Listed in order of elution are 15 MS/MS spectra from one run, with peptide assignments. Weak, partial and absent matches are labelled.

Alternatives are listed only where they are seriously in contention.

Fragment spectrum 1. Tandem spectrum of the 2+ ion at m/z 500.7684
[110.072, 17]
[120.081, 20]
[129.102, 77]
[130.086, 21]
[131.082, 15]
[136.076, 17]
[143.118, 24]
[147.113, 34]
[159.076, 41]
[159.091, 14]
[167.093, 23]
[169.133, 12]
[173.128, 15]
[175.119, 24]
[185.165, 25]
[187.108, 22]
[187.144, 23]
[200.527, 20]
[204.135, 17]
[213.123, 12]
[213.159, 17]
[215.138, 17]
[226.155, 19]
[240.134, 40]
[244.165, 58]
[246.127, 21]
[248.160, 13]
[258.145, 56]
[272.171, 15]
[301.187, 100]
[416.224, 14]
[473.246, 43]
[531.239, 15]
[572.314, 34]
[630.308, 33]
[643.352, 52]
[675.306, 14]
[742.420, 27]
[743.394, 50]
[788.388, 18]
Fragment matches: 147.113 = y1 +K; 244.165 = y2 +P; 531.239 = y4 +DD[Carbamidomethyl]; 630.308 = y5 +V; 743.394 = y6 +L; 159.076 = b2 +TG; 258.145 = b3 +V; 129.102 = y1-H2O; 130.086 = y1-NH3; 226.155 = y2-H2O; 240.134 = b3-H2O; 131.082 = a2
Peptide: TGVLVDD[Carbamidomethyl]PK
Confidence in the match: 0.40
Other contenders: TGVLVD[Carbamidomethyl]DPK, probability 0.35; other, probability 0.25
The peaks do not settle the modification site.

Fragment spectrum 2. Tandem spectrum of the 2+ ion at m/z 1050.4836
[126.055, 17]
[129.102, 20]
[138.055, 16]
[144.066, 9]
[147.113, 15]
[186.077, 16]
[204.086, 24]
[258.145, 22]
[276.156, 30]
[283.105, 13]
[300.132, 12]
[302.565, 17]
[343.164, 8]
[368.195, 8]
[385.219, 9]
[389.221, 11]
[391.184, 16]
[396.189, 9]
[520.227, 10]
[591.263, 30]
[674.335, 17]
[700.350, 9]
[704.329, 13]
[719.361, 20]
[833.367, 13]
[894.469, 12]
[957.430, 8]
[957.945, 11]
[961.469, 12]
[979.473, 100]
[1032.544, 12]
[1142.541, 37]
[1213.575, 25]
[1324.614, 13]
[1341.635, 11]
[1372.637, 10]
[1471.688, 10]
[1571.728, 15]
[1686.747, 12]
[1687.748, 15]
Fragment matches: 147.113 = y1 +K; 276.156 = y2 +E; 391.184 = y3 +D; 520.227 = y4 +E; 591.263 = y5 +A; 719.361 = y6 +K; 979.473 = y8 +PY; 1142.541 = y9 +Y; 1213.575 = y10 +A; 1341.635 = y11 +Q; 1571.728 = y13 +TE; 1686.747 = y14 +D; 300.132 = b4; 957.430 = b10; 129.102 = y1-H2O; 258.145 = y2-H2O; 961.469 = y8-H2O; 1324.614 = y11-NH3; 283.105 = b4-NH3; 396.189 = b5-NH3; 343.164 = GGID internal; 389.221 = PYK internal; 704.329 = PYKAED internal; 1687.748 = y14 isotope
Peptide: ANGGIDTEQAYPYKAEDEK as its M+1 isotope
Confidence in the match: 0.99
Other contenders: none
Modifications: none
Elemental formula: C90H135N23O35
Theoretical neutral mass: 2097.9491 Da
Intensity explained: 69%

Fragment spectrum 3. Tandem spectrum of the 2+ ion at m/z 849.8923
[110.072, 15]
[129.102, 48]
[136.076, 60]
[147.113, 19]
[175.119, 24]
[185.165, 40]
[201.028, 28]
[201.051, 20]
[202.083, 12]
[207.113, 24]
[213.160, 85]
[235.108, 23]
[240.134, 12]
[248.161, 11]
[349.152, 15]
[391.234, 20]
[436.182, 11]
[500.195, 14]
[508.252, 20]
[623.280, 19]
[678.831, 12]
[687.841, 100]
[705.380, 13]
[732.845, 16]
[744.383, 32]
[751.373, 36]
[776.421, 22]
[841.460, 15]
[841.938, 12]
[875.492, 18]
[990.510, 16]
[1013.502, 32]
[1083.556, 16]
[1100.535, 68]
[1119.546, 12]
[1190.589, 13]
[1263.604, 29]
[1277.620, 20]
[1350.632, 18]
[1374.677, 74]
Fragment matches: 175.119 = y1 +R; 508.252 = y3 +FE[Carbamidomethyl]; 623.280 = y4 +D; 751.373 = y5 +K; 1013.502 = y7 +YV; 1100.535 = y8 +S; 1263.604 = y9 +Y; 1350.632 = y10 +S; 732.845 = y11²⁺ +N; 235.108 = b2 +YA; 349.152 = b3 +N; 436.182 = b4 +S; 207.113 = a2; 391.234 = YVK internal; 136.076 = immonium Y
Peptide: YANSYSYVKDFE[Carbamidomethyl]R
Confidence in the match: 0.70
Other contenders: other, probability 0.30

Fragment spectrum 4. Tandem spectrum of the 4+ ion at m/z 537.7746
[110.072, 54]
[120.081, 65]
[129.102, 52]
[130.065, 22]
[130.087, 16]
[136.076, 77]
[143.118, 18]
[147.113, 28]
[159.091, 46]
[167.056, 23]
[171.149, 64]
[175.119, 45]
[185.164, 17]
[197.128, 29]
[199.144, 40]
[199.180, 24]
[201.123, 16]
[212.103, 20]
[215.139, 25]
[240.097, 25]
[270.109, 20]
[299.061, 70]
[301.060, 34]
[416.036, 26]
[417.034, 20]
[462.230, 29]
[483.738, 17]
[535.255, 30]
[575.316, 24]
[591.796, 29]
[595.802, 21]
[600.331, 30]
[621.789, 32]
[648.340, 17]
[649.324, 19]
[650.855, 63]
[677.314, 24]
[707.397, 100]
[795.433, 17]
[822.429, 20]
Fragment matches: 175.119 = y1 +R; 462.230 = y4 +EAS; 575.316 = y5 +I; 535.255 = y9²⁺; 591.796 = y10²⁺ +L; 648.340 = y11²⁺ +L; 649.324 = b5-H2O; 110.072 = immonium H; 120.081 = immonium F; 159.091 = immonium W
Peptide: EHRPFWLLNADH[Carbamidomethyl]IEASR
Confidence in the match: 0.30
Other contenders: EHRPFWLLNAD[Carbamidomethyl]HIEASR, probability 0.10; other, probability 0.60
The peaks do not settle the modification site.

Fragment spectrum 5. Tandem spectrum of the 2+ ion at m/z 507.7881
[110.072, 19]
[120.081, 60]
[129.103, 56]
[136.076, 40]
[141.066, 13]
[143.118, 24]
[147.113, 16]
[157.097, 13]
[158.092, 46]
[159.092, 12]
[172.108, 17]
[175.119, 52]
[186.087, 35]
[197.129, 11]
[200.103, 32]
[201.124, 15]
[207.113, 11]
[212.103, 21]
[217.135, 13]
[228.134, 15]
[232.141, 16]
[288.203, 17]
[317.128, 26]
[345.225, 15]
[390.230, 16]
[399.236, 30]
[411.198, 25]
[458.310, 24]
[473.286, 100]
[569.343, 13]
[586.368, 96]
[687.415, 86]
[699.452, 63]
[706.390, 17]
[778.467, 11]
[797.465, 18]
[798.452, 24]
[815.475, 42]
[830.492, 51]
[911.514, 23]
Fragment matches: 175.119 = y1 +R; 288.203 = y2 +L; 473.286 = y4 +GQ; 586.368 = y5 +I; 687.415 = y6 +T; 815.475 = y7 +Q; 200.103 = b2 +[Carbamyl]-GV; 158.092 = y1-NH3; 399.236 = y3-NH3; 569.343 = y5-NH3; 797.465 = y7-H2O; 798.452 = y7-NH3; 411.198 = b4-H2O; 172.108 = a2; 186.087 = GQ internal; 228.134 = VQ internal
Peptide: [Carbamyl]-GVQTIGQLR
Confidence in the match: 0.85
Other contenders: other, probability 0.15
Modifications: carbamylation on the N-terminus
Elemental formula: C42H75N15O14
Theoretical neutral mass: 1013.5618 Da
Intensity explained: 53%
From protein: 56 kDa early-staged encapsulation-inducing protein (enp-2, Q9Y1W6)
Species: Tenebrio molitor

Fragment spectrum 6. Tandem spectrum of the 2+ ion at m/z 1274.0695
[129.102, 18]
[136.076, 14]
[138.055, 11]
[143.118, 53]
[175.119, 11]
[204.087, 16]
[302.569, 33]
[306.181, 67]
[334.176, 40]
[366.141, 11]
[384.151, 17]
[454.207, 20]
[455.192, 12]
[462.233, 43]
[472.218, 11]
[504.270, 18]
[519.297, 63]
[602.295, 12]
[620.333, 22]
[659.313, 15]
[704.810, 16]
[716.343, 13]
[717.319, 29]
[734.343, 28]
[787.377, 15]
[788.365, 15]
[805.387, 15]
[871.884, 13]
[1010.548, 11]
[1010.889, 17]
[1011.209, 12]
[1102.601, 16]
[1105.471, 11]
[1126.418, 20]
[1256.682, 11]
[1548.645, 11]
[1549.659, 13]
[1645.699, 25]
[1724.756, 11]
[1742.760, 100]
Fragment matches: 504.270 = y4; 1105.471 = y9; 1548.645 = y14; 1645.699 = y15 +P; 1742.760 = y16 +P; 871.884 = y16²⁺; 334.176 = b2 +[Carbamidomethyl]-LY; 462.233 = b3 +Q; 734.343 = b7; 805.387 = b8 +A; 1724.756 = y16-H2O; 602.295 = b5-H2O; 659.313 = b6-H2O; 716.343 = b7-H2O; 717.319 = b7-NH3; 787.377 = b8-H2O; 788.365 = b8-NH3; 143.118 = a1; 306.181 = a2; 136.076 = immonium Y; 1549.659 = y14 isotope
Peptide: [Carbamidomethyl]-LYQGTGGAPPPSSGDEDEDLKDEL
Confidence in the match: 0.30
Other contenders: other, probability 0.70

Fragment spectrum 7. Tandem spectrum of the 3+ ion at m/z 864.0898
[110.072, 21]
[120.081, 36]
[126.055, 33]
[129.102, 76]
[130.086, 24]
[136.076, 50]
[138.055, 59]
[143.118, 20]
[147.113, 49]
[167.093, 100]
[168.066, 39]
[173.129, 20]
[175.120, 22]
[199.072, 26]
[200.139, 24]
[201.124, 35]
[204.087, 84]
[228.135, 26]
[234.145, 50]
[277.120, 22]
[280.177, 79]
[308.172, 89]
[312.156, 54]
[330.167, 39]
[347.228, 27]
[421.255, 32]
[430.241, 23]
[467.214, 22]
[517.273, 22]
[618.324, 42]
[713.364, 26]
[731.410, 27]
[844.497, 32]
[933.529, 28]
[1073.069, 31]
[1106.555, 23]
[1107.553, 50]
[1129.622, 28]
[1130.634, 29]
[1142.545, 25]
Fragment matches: 147.113 = y1 +K; 234.145 = y2 +S; 347.228 = y3 +L; 933.529 = y8; 308.172 = b2 +[Carbamidomethyl]-HL; 421.255 = b3 +I; 713.364 = b5 +YE; 129.102 = y1-H2O; 130.086 = y1-NH3; 167.093 = a1; 280.177 = a2; 110.072 = immonium H; 136.076 = immonium Y
Peptide: [Carbamidomethyl]-HLIYEADSDADEQLTKDEILSK
Confidence in the match: 0.25
Other contenders: H[Carbamidomethyl]LIYEADSDADEQLTKDEILSK, probability 0.15; other, probability 0.60
The peaks do not settle the modification site.

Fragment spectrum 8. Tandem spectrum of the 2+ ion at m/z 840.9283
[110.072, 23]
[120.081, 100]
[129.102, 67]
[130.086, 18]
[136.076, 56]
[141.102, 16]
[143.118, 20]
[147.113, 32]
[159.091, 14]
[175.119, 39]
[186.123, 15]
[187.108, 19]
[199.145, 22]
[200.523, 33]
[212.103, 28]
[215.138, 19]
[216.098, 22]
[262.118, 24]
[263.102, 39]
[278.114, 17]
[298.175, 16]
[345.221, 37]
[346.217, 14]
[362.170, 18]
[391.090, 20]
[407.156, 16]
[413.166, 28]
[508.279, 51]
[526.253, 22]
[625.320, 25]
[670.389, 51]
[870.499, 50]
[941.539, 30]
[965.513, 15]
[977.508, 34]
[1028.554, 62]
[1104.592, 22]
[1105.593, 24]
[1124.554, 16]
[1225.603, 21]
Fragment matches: 147.113 = y1 +K; 870.499 = y7; 941.539 = y8 +A; 1104.592 = y9 +Y; 263.102 = b2 +FD; 362.170 = b3 +V; 129.102 = y1-H2O; 130.086 = y1-NH3; 413.166 = PEE[Carbamidomethyl] internal; 526.253 = PEE[Carbamidomethyl]I internal; 625.320 = PEE[Carbamidomethyl]IV internal; 120.081 = immonium F; 136.076 = immonium Y; 1105.593 = y9 isotope
Peptide: FDVSQYAPEE[Carbamidomethyl]IVVK
Confidence in the match: 0.20
Other contenders: FDVSQYAPE[Carbamidomethyl]EIVVK, probability 0.20; other, probability 0.60
The peaks do not settle the modification site.

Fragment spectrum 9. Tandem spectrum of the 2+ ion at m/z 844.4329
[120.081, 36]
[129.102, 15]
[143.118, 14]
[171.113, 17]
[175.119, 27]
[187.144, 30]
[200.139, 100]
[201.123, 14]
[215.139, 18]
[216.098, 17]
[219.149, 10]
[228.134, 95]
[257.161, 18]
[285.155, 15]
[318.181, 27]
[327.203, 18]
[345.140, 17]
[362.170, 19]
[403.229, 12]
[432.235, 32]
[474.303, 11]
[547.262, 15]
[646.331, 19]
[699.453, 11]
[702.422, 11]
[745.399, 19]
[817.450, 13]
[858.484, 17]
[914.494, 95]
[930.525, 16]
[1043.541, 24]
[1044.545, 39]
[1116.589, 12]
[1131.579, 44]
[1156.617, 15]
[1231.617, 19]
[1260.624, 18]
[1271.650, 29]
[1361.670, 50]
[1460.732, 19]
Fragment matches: 175.119 = y1 +R; 432.235 = y3 +AW; 547.262 = y4 +D; 646.331 = y5 +V; 745.399 = y6 +V; 858.484 = y7 +L; 1044.545 = y9 +GE; 1131.579 = y10 +S; 1260.624 = y11 +E; 1361.670 = y12 +T; 1460.732 = y13 +V; 228.134 = b2 +[Carbamidomethyl]-GL; 327.203 = b3 +V; 200.139 = a2; 201.123 = VT internal
Peptide: [Carbamidomethyl]-GLVTESGELVVDAWR
Confidence in the match: 0.65
Other contenders: other, probability 0.35

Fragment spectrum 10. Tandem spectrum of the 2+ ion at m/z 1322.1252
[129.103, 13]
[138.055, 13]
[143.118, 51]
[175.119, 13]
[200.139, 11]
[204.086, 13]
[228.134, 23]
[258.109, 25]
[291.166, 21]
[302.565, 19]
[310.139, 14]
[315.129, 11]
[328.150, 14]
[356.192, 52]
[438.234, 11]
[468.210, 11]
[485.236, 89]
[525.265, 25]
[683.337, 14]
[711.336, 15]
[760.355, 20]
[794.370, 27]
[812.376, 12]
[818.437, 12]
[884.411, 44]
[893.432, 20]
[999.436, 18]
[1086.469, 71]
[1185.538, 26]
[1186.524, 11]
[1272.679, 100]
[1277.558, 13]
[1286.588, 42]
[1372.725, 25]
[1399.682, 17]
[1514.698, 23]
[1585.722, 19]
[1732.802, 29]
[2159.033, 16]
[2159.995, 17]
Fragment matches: 291.166 = y3 +SGK; 438.234 = y4 +F; 525.265 = y5 +S; 683.337 = y7 +SA; 884.411 = y10 +GGS; 999.436 = y11 +D; 1086.469 = y12 +S; 1185.538 = y13 +V; 1286.588 = y14 +T; 1399.682 = y15 +I; 1514.698 = y16 +D; 1585.722 = y17 +A; 1732.802 = y18 +F; 2159.033 = y22; 228.134 = b2 +[Carbamidomethyl]-LG; 356.192 = b3 +Q; 485.236 = b4 +E; 711.336 = b6 +PE; 812.376 = b7 +T; 129.103 = y1-H2O; 468.210 = b4-NH3; 794.370 = b7-H2O; 893.432 = b8-H2O; 143.118 = a1; 200.139 = a2; 258.109 = QE internal; 310.139 = PET-H2O internal; 315.129 = GQE internal; 328.150 = PET internal
Peptide: [Carbamidomethyl]-LGQEPETVFADITVSDGGSSASFSGK
Confidence in the match: 0.70
Other contenders: other, probability 0.30

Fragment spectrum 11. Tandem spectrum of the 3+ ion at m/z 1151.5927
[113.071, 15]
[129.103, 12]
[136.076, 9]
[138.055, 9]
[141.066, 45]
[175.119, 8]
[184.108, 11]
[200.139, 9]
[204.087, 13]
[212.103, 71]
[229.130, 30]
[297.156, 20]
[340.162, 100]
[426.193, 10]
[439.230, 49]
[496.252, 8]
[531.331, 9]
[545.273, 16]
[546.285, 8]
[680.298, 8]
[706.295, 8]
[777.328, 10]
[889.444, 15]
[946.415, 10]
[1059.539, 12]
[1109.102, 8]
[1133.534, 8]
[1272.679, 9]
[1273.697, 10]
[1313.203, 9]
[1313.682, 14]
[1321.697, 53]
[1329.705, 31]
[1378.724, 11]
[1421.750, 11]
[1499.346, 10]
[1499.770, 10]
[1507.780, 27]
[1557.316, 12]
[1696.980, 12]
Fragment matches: 531.331 = y5; 1696.980 = y16; 1109.102 = y20²⁺; 1321.697 = y24²⁺; 1421.750 = y26²⁺ +SL; 1507.780 = y28²⁺ +GD; 1557.316 = y29²⁺ +V; 141.066 = b1 +[Carbamyl]-P; 212.103 = b2 +A; 340.162 = b3 +Q; 439.230 = b4 +V; 496.252 = b5 +G; 129.103 = y1-H2O; 680.298 = b7-H2O; 1133.534 = b21-H2O²⁺; 113.071 = a1; 184.108 = a2; 136.076 = immonium Y
Peptide: [Carbamyl]-PAQVGDSLPNVDLYEDSPTNKVNLAQLAANKK
Confidence in the match: 0.40
Other contenders: other, probability 0.60

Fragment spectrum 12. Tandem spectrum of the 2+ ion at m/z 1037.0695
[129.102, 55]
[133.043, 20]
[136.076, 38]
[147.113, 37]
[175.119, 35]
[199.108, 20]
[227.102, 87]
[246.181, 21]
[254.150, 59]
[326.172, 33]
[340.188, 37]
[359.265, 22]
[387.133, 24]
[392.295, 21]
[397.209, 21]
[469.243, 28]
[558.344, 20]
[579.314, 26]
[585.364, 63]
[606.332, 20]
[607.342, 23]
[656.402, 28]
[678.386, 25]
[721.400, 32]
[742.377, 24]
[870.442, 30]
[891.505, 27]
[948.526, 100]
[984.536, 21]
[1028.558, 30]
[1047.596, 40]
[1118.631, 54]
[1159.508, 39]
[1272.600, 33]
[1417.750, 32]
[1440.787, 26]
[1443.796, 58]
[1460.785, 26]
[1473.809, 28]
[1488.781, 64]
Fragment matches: -
Peptide: no confident match

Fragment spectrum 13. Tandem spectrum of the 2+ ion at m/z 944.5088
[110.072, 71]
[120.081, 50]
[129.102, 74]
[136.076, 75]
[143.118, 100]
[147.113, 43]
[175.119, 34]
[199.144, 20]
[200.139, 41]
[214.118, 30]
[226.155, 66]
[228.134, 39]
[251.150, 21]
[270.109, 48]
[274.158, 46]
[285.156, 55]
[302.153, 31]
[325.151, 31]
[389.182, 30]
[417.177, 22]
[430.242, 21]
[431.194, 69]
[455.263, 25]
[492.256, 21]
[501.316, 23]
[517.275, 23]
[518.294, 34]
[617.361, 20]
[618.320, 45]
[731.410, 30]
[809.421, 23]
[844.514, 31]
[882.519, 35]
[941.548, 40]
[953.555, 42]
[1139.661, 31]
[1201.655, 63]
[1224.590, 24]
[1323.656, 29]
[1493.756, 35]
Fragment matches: 147.113 = y1 +K; 518.294 = y5; 617.361 = y6 +V; 844.514 = y8 +KV; 302.153 = b2 +[Carbamidomethyl]-IM; 431.194 = b3 +E; 129.102 = y1-H2O; 143.118 = a1; 274.158 = a2
Peptide: [Carbamidomethyl]-IMELEEELKVVGNSLK
Confidence in the match: 0.35
Other contenders: IM[Carbamidomethyl]ELEEELKVVGNSLK, probability 0.05; other, probability 0.60
The peaks do not settle the modification site.

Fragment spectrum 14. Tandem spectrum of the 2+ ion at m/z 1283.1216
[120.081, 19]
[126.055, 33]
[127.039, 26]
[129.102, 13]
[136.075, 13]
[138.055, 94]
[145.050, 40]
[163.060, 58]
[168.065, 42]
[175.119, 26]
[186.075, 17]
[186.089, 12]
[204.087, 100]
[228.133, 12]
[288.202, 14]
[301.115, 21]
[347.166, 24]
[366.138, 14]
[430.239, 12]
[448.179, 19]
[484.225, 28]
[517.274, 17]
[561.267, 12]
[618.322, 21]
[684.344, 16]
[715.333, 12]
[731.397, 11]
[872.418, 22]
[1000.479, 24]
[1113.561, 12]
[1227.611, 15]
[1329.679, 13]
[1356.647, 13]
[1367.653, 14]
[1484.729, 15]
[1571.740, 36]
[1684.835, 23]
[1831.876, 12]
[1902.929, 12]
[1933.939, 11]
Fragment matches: 175.119 = y1 +R; 347.166 = y3 +GD; 484.225 = y4 +H; 684.344 = y6 +SI; 872.418 = y8 +ST; 1000.479 = y9 +Q; 1113.561 = y10 +I; 1227.611 = y11 +N; 1484.729 = y13 +EQ; 1571.740 = y14 +S; 1684.835 = y15 +L; 1831.876 = y16 +F; 186.089 = b2 +NA; 301.115 = b3 +D; 448.179 = b4 +F; 561.267 = b5 +L; 715.333 = b7-H2O; 120.081 = immonium F
Peptide: NADFLATFLSEQNIQSTSIHGDR as its M+1 isotope
Confidence in the match: 0.98
Other contenders: none
Modifications: none
Elemental formula: C110H170N32O39
Theoretical neutral mass: 2563.2303 Da
Intensity explained: 37%
From protein: RNA helicase (GEV33_005288, A0A8J6HPY2)
Location: 73-95
Species: Tenebrio molitor

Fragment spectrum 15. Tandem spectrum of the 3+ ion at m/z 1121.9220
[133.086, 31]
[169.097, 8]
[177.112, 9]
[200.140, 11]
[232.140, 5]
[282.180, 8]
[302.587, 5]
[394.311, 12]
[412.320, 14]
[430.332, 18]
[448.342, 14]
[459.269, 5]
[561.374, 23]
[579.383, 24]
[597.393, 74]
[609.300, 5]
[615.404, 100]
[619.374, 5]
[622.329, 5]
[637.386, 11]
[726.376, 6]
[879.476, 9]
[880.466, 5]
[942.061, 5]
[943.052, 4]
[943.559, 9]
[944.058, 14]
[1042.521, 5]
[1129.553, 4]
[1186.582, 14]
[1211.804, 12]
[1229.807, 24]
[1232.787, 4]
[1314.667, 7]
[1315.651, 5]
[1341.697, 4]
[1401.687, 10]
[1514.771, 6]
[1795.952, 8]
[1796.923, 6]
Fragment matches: 232.140 = y2 +GR; 459.269 = y4 +NL; 622.329 = y5 +Y; 879.476 = y8 +GSL; 1042.521 = y9 +Y; 1129.553 = y10 +S; 1186.582 = y11 +G; 1314.667 = y13 +GA; 1401.687 = y14 +S; 1514.771 = y15 +L; 1795.952 = y18 +PAI; 200.140 = a2
Peptide: [Carbamidomethyl]-GIPQSQSVVLSSSQIPAILSGAGSYGSLYNLGR
Confidence in the match: 0.30
Other contenders: other, probability 0.70

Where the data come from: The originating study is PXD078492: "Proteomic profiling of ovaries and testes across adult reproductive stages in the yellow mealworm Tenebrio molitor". Derived from Tenebrio molitor. The study profiles the proteomes of adult yellow mealworm gonads to follow reproductive ageing. Ovaries and testes were taken from one eclosion cohort at 1, 20 and 50 days after eclosion: newly emerged adults, peak oviposition and post-peak. Experimental condition: material: ovary; time: 1 days post-eclosion. Protease: trypsin. Mass spectrometer: Q Exactive HF. Fragmentation method: HCD.